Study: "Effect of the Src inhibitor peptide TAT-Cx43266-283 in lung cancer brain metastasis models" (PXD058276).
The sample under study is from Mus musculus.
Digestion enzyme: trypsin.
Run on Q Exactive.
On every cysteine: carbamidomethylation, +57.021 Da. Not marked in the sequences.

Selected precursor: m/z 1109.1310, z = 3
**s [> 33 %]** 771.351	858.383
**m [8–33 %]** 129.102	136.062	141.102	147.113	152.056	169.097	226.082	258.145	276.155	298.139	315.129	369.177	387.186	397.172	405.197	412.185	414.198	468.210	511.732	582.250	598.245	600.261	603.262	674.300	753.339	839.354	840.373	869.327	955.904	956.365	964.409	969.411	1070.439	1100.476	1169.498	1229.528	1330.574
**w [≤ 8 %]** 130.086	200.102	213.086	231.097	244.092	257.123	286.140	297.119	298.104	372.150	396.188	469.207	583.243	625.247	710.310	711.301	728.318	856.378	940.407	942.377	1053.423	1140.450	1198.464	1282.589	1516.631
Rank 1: QADVADQQTTELPAENGETENQSPAS(ph)EEEK [0.99]
Theoretical neutral mass: 3324.3791 Da
Matched intensity: 81%
Backbone bonds with an ion: 12 of 29
Organism: Mus musculus
Measured neutral mass: 3324.371 Da
Order taken from the database: Q1-A2, A5-D6, T9-E20, N21-Q22, P24-E27
Peaks accounted for: y7-98 = 771.351, y8-98 = 858.383, y5-98 = 603.262, y7 = 869.327, internal PAE = 298.139, b4-17 = 397.172, y8 = 956.365, y10-98 = 1100.476, y18-98(2+) = 964.409, internal PA = 169.097, b5-17 = 468.210, b3 = 315.129, y1 = 147.113, y6-98 = 674.300, internal PAEN = 412.185, internal PAENGE = 598.245, y12-98 = 1330.574, y2-18 = 258.145, y1-18 = 129.102, b8-17 = 839.354, y3-18 = 387.186, y2 = 276.155, b6-18 = 582.250, internal PA-28 = 141.102, y11-98 = 1229.528, b11-18 = 1169.498, y3 = 405.197, b4 = 414.198, b6 = 600.261, b3-18 = 297.119, b12-18 = 1282.589, internal TE = 231.097, internal PAENG = 469.207, b7 = 728.318, b3-17 = 298.104, b7-18 = 710.310, internal ADV = 286.140, b4-18 = 396.188, b8 = 856.378, internal DQQ = 372.150, y1-17 = 130.086, b9-17 = 940.407, internal TE-18 = 213.086, b2 = 200.102, y10 = 1198.464, internal DQ = 244.092, internal QQ = 257.123, y14-98 = 1516.631